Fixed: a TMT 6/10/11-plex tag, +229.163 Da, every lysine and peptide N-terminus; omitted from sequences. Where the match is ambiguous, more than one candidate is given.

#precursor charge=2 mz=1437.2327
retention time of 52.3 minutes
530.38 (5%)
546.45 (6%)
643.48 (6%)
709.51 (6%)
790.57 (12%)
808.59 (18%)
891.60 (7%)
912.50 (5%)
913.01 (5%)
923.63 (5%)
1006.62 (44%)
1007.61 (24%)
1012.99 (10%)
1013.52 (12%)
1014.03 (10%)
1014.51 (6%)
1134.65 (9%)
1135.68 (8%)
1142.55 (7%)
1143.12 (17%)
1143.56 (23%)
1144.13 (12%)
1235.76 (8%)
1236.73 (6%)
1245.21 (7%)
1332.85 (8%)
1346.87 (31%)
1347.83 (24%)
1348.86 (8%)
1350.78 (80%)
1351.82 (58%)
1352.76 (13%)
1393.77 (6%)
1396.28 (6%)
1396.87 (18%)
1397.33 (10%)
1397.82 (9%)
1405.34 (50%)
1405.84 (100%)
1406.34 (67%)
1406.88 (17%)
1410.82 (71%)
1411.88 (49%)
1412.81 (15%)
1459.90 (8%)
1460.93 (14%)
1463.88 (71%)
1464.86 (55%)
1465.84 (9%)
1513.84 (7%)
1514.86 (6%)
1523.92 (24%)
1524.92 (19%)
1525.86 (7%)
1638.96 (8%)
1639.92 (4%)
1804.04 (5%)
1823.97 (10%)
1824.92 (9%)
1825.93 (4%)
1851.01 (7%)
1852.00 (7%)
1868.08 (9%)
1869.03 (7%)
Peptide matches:
1) ATQLFTN(deam)QTDIPNM(ox)EDVYAVK, strong, 95%
PTMs: deamidation on N7 and oxidation on M14 | Chemical formula: C121[13C]8H203N27[15N]2O42S | Error: -2.1 ppm | Intensity explained: 53% | Bonds covered: 13 of 20 | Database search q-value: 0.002 | Order not shown by the fragments: A1-Q3, P12-E15, A19-K21
Fragment annotation: 546.45: y3+ | 709.51: y4+ | 808.59: y5+ | 923.63: y6+ | 1410.82: y10+ | 1523.92: y11+ | 1638.96: y12+ | 1868.08: y14+ | 530.38: b3+ | 643.48: b4+ | 790.57: b5+ | 891.60: b6+ | 1006.62: b7+ | 1134.65: b8+ | 1235.76: b9+ | 1350.78: b10+ | 1463.88: b11+ | 1393.77: y10-NH3+ | 1851.01: y14-NH3+ | 1332.85: b10-H2O+ | 1804.04: b14-H2O+ | 1007.61: b7+ M+1 | 1135.68: b8+ M+1 | 1351.82: b10+ M+1 | 1411.88: y10+ M+1 | 1464.86: b11+ M+1 | 1524.92: y11+ M+1 | 1639.92: y12+ M+1 | 1852.00: y14-NH3+ M+1 | 1869.03: y14+ M+1

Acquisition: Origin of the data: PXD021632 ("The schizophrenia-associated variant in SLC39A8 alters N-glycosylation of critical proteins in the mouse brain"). Biological source: Mus musculus. Protease for the digest: trypsin. Which instrument and fragmentation? Orbitrap Fusion Lumos and CID. Low-resolution MS/MS; allow 0.5 m/z on fragment masses.